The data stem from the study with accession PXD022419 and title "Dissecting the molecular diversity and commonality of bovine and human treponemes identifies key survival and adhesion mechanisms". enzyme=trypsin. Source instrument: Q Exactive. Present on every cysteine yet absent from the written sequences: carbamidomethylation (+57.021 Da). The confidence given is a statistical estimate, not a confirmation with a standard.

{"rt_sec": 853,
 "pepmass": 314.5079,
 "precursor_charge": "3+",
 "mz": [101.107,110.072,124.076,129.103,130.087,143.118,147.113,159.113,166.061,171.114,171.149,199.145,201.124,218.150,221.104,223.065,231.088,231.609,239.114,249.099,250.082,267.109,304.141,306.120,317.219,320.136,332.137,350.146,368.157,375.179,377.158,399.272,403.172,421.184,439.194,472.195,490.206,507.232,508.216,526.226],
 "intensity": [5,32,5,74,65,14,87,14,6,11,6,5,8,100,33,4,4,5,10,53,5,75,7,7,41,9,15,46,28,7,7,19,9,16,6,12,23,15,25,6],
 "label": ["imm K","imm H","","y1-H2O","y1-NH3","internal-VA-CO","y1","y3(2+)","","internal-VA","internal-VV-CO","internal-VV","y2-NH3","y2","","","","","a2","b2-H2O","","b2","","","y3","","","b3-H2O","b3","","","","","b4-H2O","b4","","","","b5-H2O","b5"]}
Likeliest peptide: EHTASVVAK, 99%
Modified residues: none; Formula: C40H68N12O14; Precursor error: +4.3 ppm; Backbone bonds with an ion: 7 of 8; From protein: Small ribosomal subunit protein uS15 (rpsO, A0A0B7GVZ7); Residues: 6-14; Observed mass: 940.502 Da; Order not fixed by the main ion series: E1-H2